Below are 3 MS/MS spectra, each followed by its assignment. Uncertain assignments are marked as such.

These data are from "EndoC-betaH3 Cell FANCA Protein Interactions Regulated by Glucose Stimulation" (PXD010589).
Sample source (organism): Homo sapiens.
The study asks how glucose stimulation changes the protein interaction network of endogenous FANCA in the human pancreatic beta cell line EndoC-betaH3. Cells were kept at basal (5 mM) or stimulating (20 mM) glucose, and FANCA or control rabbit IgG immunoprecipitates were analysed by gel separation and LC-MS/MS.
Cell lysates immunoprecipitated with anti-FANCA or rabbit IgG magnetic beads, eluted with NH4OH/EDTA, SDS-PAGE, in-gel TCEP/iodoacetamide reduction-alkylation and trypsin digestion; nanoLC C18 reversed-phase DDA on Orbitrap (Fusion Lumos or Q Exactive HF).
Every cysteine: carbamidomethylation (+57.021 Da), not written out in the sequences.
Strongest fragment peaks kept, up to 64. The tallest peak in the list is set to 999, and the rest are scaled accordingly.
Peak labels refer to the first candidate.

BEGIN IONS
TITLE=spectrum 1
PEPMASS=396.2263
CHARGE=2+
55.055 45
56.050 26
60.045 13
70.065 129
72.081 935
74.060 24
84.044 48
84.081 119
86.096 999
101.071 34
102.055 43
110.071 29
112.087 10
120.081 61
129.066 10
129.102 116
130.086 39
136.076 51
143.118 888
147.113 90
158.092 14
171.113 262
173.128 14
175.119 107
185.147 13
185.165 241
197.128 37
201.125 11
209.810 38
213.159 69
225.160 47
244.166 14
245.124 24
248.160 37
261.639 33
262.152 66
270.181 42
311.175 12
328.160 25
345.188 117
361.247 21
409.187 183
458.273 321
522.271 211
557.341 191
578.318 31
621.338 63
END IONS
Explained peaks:
- y1, 175.119
- y2, 262.152
- y3, 409.187
- y4, 522.271
- y4 2+, 261.639
- y5, 621.338
- y5 2+, 311.175
- b2, 171.113
- b3, 270.181
- y1-NH3, 158.092
- y2-NH3, 245.124
- y3-CH4SO, 345.188
- y4-CH4SO, 458.273
- y5-CH4SO, 557.341
- a2, 143.118
- int LV-CO, 185.165
- int LV, 213.159
- Imm-S, 60.045
- Imm-V, 72.081
- Imm-L/I, 86.096
- Imm-R-NH3, 112.087
ID: GLVLM[Oxidation]SR 0.60; AVVLM[Oxidation]SR 0.30; something unlisted 0.10

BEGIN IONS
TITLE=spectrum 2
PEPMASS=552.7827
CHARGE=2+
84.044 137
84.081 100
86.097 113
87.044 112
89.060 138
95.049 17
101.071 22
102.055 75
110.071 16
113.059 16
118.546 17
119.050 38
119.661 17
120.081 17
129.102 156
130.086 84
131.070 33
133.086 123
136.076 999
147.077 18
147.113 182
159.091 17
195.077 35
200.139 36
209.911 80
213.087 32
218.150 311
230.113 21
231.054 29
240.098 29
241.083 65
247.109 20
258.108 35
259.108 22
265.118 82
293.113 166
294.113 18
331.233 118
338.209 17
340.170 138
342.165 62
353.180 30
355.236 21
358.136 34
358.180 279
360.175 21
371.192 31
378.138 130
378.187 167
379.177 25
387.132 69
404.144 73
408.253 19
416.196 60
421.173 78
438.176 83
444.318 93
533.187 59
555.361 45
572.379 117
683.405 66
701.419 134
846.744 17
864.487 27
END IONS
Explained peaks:
- y1, 147.113
- y2, 218.150
- y3, 331.233
- y4, 444.318
- y5, 572.379
- y6, 701.419
- y7, 864.487
- b2, 241.083
- b3, 404.144
- b4, 533.187
- y1-H2O, 129.102
- y1-NH3, 130.086
- y2-H2O, 200.139
- y6-H2O, 683.405
- a1, 84.044
- a2, 213.087
- int EQ-CO, 230.113
- int EQ-H2O, 240.098
- int EQ, 258.108
- int EY-CO, 265.118
- int EY, 293.113
- int EQL-H2O, 353.180
- int QLI, 355.236
- int EQL, 371.192
- int YEQ, 421.173
- Imm-K-NH3, 84.081
- Imm-L/I, 86.097
- Imm-Q, 101.071
- Imm-E, 102.055
- Imm-Y, 136.076
- int EY M+1, 294.113
ID: [Ammonia-loss]-QEYEQLIAK 0.99

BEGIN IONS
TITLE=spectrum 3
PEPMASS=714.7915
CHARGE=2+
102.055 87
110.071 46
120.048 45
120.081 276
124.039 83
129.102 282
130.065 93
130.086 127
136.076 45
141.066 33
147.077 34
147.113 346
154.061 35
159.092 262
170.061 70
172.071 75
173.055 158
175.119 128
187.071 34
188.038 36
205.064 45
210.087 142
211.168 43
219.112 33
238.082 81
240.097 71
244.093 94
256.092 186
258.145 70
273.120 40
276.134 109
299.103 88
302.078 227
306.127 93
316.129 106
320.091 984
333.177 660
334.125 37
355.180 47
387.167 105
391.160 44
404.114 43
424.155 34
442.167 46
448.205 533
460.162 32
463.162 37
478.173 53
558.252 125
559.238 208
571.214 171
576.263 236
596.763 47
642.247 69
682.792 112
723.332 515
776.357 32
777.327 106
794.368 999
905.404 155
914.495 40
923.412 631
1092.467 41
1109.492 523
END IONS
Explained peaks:
- y1, 147.113
- y3, 333.177
- y4, 448.205
- y5, 576.263
- y6, 723.332
- y7, 794.368
- y8, 923.412
- y9, 1109.492
- b2, 173.055
- b3, 320.091
- y1-H2O, 129.102
- y1-NH3, 130.086
- y2-H2O, 258.145
- y5-H2O, 558.252
- y5-NH3, 559.238
- y7-H2O, 776.357
- y8-H2O, 905.404
- y9-NH3, 1092.467
- b3-CH4SO, 256.092
- b3-H2O, 302.078
- b4-CH4SO, 442.167
- b5-CH4SO, 571.214
- b6-CH4SO, 642.247
- parent-CH4SO 2+, 682.792
- int GE, 187.071
- int GM[Oxidation], 205.064
- int AF, 219.112
- int QD, 244.093
- int FQ, 276.134
- int M[Oxidation]W-CO, 306.127
- int WE, 316.129
- int M[Oxidation]W, 334.125
- int WEA, 387.167
- int FQD, 391.160
- int M[Oxidation]WE, 463.162
- Imm-E, 102.055
- Imm-F, 120.081
- Imm-W, 159.092
ID: DGM[Oxidation]WEAFQDGEK 0.99